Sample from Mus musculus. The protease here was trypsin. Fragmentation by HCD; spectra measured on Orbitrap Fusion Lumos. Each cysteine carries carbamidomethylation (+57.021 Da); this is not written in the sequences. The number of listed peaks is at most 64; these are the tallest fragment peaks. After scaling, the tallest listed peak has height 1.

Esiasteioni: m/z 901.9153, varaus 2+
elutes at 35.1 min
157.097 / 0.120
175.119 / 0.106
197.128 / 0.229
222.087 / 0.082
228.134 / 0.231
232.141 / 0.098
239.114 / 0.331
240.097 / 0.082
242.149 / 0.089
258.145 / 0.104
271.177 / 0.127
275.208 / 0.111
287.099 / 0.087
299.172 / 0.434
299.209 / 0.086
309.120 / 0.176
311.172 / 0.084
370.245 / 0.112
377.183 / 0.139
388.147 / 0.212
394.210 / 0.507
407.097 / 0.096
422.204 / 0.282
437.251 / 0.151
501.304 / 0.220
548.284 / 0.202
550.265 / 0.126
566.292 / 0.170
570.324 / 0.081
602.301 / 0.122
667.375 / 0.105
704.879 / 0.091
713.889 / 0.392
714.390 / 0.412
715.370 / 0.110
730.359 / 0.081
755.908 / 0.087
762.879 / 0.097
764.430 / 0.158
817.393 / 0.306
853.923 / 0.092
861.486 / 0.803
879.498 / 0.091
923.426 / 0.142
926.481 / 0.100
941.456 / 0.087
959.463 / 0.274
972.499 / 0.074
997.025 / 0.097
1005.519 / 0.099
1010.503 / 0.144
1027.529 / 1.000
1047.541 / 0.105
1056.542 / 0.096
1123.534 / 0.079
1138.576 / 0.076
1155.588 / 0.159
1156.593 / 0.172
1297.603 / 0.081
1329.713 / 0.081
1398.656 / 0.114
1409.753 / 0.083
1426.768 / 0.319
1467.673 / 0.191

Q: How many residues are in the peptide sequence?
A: It has 15 residues.

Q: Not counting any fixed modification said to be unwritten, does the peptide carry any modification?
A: Yes, list cyclisation to pyroglutamate on the N-terminus and phosphorylation on S3.

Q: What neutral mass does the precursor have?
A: 1801.816 Da. Working: subtract the proton mass 1.00728 from the m/z, then multiply by 2.

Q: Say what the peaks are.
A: y1 +R = 175.119, y2 +G = 232.141, y5 +NQQ = 602.301, y6 +Q = 730.359, y7 +S = 817.393, y9 +PL = 1027.529, y10 +Q = 1155.588, b2 +[Gln->pyro-Glu]-QQ = 240.097, b3 +S[Phospho] = 407.097, y9-NH3 = 1010.503, b2-H2O = 222.087, b3-H3PO4 = 309.120, b4-H3PO4 = 422.204, b5-H3PO4 = 550.265, y10 M+1 = 1156.593

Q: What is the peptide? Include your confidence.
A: [Gln->pyro-Glu]-QQS[Phospho]LQQPLSQNQQGR, 99%

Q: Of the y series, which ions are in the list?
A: y1, y2, y5, y6, y7, y9 and y10.

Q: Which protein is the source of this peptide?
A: Isoform 4 of Synaptotagmin-7 (Syt7, Q9R0N7-4), residues 105 to 119 (shared; other genes: 3).

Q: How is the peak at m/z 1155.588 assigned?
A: The identity of the m/z 1155.588 peak is y10: the last 10 residues (QPLSQNQQGR), charge 1+.

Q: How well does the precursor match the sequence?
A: m/z (calc) = 901.9127; error = +2.9 ppm.